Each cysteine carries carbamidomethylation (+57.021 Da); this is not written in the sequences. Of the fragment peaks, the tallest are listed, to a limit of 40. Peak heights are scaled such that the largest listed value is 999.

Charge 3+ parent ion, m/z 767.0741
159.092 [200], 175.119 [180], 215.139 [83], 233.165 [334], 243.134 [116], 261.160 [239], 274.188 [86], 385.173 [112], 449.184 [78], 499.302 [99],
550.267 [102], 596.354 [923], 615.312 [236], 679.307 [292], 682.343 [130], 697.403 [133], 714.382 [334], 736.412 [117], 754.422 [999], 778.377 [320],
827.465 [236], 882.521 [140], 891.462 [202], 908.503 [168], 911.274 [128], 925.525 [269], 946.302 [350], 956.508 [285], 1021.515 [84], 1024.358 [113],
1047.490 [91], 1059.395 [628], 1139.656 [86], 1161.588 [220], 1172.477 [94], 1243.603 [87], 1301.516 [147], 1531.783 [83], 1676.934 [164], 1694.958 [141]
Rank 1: IFWDPATDTLTIK[Carbamyl]GTPPNLR (40%)
Neutral mass: 2298.200 Da
Fragment annotation:
mz,ion
175.12,y1
499.30,y4
596.35,y5
697.40,y6
754.42,y7
925.53,y8
1139.66,y10
261.16,b2
1047.49,b9
736.41,y7-18
908.50,y8-17
1243.60,b11-18
233.17,a2
215.14,internal TL
385.17,internal DPAT
449.18,internal FWD
159.09,immonium W

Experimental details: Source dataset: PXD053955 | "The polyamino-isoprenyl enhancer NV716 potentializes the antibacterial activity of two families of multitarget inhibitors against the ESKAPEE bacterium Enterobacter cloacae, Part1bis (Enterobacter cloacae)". Organism(s): Enterobacter cloacae. Proteins were subjected to digestion with trypsin. The mass spectrometer was Q Exactive Plus. Fragment m/z values are singly charged equivalents where a charge could be assigned, and as recorded otherwise.